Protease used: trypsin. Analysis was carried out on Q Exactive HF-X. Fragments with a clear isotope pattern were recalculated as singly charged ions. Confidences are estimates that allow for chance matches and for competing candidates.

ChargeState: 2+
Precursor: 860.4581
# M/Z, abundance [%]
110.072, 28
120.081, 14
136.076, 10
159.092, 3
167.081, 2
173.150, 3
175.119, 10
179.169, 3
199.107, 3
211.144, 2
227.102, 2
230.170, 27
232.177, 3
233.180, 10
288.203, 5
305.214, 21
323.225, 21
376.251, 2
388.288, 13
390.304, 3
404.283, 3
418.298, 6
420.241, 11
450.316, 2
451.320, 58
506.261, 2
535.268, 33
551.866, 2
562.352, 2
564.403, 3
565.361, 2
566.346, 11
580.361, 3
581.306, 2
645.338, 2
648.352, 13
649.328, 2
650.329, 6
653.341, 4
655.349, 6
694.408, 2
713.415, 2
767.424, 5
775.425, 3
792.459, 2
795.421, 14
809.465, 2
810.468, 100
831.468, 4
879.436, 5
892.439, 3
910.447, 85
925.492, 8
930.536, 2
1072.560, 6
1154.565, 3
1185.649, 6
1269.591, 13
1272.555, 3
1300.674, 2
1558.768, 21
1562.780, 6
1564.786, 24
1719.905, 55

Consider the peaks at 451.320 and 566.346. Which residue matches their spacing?
The gap comes to 115.026. The residue that fits is aspartate (D), residue mass 115.027.

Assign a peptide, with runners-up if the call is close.
(+304.21)-DDLFDPFDK(+304.21) (confidence 99%)

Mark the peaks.
Imm-F (120.081) | cleaved tag (305.214) | b1+ (420.241) | y1+ (451.320) | b2+ (535.268) | y2+ (566.346) | b3+ (648.352) | y3+ (713.415) | a4+ (767.424) | y4-H2O+ (792.459) | b4+ (795.421) | y4+ (810.468) | b5-H2O+ (892.439) | b5+ (910.447) | y5+ (925.492) | y6+ (1072.560) | b7+ (1154.565) | y7+ (1185.649) | b8+ (1269.591) | y8+ (1300.674) | prec+ (1719.905)

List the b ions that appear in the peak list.
b1, b2, b3, b4, b5, b7 and b8.